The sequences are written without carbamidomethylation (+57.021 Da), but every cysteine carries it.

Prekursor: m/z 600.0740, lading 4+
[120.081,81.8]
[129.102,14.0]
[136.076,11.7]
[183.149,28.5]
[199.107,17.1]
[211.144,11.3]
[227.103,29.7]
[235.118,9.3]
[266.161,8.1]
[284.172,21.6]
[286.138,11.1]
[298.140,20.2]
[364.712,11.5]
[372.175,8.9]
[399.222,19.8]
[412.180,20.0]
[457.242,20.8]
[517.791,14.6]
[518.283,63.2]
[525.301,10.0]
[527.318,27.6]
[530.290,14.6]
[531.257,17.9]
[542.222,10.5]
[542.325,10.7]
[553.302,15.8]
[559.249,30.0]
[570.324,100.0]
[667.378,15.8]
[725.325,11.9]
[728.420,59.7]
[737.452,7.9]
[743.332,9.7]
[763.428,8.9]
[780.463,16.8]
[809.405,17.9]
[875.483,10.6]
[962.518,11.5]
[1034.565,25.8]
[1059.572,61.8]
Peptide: no reliable match

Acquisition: organism=Homo sapiens. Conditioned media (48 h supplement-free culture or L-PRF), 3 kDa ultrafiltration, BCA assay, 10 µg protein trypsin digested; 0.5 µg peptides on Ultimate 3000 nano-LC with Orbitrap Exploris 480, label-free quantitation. Sample details: material: L-PRF conditioned medium; extract: conditioned medium, 3 kDa ultrafiltration. Protease used: trypsin. Ions fragmented via HCD.